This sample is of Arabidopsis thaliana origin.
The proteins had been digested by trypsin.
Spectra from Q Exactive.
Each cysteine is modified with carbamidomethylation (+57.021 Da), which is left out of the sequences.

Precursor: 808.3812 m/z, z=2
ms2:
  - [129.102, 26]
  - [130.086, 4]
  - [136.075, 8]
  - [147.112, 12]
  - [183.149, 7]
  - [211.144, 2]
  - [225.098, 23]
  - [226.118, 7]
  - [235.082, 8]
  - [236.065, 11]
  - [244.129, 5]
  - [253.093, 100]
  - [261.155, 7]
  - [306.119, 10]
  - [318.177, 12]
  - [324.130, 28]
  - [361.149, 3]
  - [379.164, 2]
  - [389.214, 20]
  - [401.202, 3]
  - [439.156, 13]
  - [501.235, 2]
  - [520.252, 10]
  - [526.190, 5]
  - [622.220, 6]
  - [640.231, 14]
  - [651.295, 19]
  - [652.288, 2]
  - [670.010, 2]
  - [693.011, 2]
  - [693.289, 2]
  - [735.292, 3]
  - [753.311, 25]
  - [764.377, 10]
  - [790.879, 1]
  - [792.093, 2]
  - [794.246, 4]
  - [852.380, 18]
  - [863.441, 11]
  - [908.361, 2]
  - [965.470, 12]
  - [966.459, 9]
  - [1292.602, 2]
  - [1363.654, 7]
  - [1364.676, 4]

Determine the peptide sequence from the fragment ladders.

The precursor ion at m/z 808.3812 carries charge 2+, so its neutral mass is 1614.748 Da.

The y ladder begins at 19.018 (water plus a proton) and is read from the C-terminus:
y1 147.112: +128.094 = K
y2 261.155: +114.043 = N
y3 318.177: +57.022 = G
y4 389.214: +71.037 = A
y5 520.252: +131.038 = M
y6 651.295: +131.043 = M
y7 764.377: +113.082 = L/I
y8 863.441: +99.064 = V
From the last y ion to the intact peptide (MH+): 752.31 = a gap, not read here

In the b series, reading runs from the N-terminus and begins at a proton (1.007):
b2 253.093: +252.086 = a gap that may be D + H (this step gives no order)
b3 324.130: +71.037 = A
b4 439.156: +115.026 = D
b5 526.190: +87.034 = S
b6 640.231: +114.041 = N
b7 753.311: +113.080 = L/I
b8 852.380: +99.069 = V
b9 965.470: +113.090 = L/I

Combined: <252.086>ADSNLVLMMAGNK. These steps give only the mass of each gap. Read L as L or I.

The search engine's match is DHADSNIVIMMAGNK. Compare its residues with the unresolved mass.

- DH: calculated 252.086, observed 252.086
The whole peptide comes to 1614.749 Da, against 1614.748 measured.

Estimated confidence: 0.99
Explained peaks: y1 147.112, y2 261.155, y3 318.177, y4 389.214, y5 520.252, y6 651.295, y7 764.377, y8 863.441, b2 253.093, b3 324.130, b4 439.156, b5 526.190, b6 640.231, b7 753.311, b8 852.380, b9 965.470, y1-18 129.102, y1-17 130.086, y2-17 244.129, b2-18 235.082, b3-18 306.119, b6-18 622.220, a2 225.098